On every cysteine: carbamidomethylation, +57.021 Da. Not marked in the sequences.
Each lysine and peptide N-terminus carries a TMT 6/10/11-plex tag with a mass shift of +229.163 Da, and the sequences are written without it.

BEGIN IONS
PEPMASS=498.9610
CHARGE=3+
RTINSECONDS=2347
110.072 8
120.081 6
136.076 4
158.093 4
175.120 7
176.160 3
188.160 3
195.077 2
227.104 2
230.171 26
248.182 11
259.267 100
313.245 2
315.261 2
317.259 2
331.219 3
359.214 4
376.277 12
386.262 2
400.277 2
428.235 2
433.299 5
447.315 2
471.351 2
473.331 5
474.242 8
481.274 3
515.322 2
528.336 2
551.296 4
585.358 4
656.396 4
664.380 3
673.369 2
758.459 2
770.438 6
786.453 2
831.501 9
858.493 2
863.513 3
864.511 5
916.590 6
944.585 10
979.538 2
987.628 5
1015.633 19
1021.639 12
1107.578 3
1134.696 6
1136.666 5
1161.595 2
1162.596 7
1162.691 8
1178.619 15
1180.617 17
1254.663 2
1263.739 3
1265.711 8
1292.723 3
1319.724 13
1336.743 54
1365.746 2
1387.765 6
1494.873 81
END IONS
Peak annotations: 175.12 -> y1; 551.30 -> y5; 664.38 -> y6; 1021.64 -> y7; 1136.67 -> y8; 359.21 -> b1; 474.24 -> b2; 831.50 -> b3; 944.59 -> b4; 1162.69 -> b6; 1263.74 -> b7; 158.09 -> y1-NH3; 331.22 -> a1; 916.59 -> a4; 1134.70 -> a6; 1494.87 -> parent; 120.08 -> immonium F; 230.17 -> tag ion
Best hit: EDKIAFTGR (prob. 0.99)
Modifications: only the fixed ones
Explained intensity: 36%
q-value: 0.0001
Protein's organism: Bacillus subtilis
Precursor neutral mass: 1493.861 Da
Order not fixed by the main ion series: A5-F6

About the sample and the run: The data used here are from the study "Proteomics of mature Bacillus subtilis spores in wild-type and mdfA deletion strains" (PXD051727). Sample origin: Bacillus subtilis PY79. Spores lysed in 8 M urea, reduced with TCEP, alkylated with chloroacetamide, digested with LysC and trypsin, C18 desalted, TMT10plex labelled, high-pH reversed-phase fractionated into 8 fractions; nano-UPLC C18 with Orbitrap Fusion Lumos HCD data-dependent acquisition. Sample conditions: strain: PY79; material: mature spores; extract: high pH reversed-phase peptide fraction; fraction: 4. Digestion: trypsin.